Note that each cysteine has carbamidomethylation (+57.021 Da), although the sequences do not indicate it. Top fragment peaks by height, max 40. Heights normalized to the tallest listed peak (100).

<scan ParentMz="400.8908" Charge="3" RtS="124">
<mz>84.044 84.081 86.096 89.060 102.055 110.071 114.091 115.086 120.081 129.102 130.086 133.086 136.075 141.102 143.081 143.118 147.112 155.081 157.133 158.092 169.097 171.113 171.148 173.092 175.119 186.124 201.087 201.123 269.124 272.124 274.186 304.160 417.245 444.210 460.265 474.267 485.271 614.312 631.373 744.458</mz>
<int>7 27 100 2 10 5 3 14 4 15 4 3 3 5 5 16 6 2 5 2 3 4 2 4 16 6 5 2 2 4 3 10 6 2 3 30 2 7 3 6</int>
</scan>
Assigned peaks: y(1) +R 175.119, y(2) +V 274.186, y(4) +EA 474.267, b(4) 485.271, b(5) +E 614.312, y(1)-NH3 158.092, internal-AV-CO 143.118, internal-AV 171.113, internal-EA-CO 173.092, internal-EA 201.087, imm(E-H2O) 84.044, imm(K-NH3) 84.081, imm(L/I) 86.096, imm(E) 102.055
Sequence: LENKELEAVR
ID confidence: 99%
Formula: C51H89N15O18 | Monoisotopic mass: 1199.6510 Da | Backbone bonds with an ion: 5 of 9 | Residues whose order the peaks leave open: L1-K4, E7-A8

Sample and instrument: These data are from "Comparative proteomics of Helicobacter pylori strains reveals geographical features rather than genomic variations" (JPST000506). Protein digestion was performed with trypsin.